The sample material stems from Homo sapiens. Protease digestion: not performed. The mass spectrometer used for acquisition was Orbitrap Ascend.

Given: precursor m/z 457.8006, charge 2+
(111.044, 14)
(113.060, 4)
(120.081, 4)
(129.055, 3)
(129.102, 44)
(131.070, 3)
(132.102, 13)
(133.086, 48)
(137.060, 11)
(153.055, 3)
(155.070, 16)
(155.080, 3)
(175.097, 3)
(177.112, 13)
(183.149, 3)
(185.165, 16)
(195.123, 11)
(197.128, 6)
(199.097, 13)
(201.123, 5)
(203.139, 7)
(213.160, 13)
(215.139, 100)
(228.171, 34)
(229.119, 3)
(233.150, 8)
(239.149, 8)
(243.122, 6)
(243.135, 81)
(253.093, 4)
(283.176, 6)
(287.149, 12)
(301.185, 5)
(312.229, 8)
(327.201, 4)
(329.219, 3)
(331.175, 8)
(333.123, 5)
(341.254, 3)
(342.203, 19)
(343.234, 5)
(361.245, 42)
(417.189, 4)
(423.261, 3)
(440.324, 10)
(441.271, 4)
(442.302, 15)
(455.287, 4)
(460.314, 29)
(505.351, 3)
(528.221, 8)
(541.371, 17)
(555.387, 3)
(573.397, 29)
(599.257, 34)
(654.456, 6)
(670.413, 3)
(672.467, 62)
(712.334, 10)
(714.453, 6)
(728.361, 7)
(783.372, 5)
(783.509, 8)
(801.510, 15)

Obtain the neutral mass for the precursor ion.
M = (m/z − 1.00728) × 2 = 913.587 Da.

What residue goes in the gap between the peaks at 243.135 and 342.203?
The peaks are 99.068 apart, matching valine (V) with residue mass 99.068.

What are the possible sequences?
LEVLVKTL
Conf.: 0.99

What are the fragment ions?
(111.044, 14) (?)
(113.060, 4) (?)
(120.081, 4) (?)
(129.055, 3) (?)
(129.102, 44) (?)
(131.070, 3) (?)
(132.102, 13) (y1+)
(133.086, 48) (?)
(137.060, 11) (?)
(153.055, 3) (?)
(155.070, 16) (?)
(155.080, 3) (?)
(175.097, 3) (?)
(177.112, 13) (?)
(183.149, 3) (?)
(185.165, 16) (internal VL-CO)
(195.123, 11) (?)
(197.128, 6) (?)
(199.097, 13) (?)
(201.123, 5) (internal EV-CO)
(203.139, 7) (?)
(213.160, 13) (internal VL)
(215.139, 100) (a2+)
(228.171, 34) (internal VK)
(229.119, 3) (internal EV)
(233.150, 8) (y2+)
(239.149, 8) (?)
(243.122, 6) (?)
(243.135, 81) (b2+)
(253.093, 4) (?)
(283.176, 6) (?)
(287.149, 12) (?)
(301.185, 5) (?)
(312.229, 8) (internal VLV)
(327.201, 4) (?)
(329.219, 3) (internal VKT)
(331.175, 8) (?)
(333.123, 5) (?)
(341.254, 3) (internal LVK)
(342.203, 19) (b3+)
(343.234, 5) (y3-H2O+)
(361.245, 42) (y3+)
(417.189, 4) (?)
(423.261, 3) (?)
(440.324, 10) (internal VLVK)
(441.271, 4) (internal EVLV)
(442.302, 15) (y4-H2O+)
(455.287, 4) (b4+)
(460.314, 29) (y4+)
(505.351, 3) (?)
(528.221, 8) (?)
(541.371, 17) (?)
(555.387, 3) (y5-H2O+)
(573.397, 29) (y5+)
(599.257, 34) (?)
(654.456, 6) (y6-H2O+)
(670.413, 3) (?)
(672.467, 62) (y6+)
(712.334, 10) (?)
(714.453, 6) (?)
(728.361, 7) (?)
(783.372, 5) (?)
(783.509, 8) (?)
(801.510, 15) (y7+)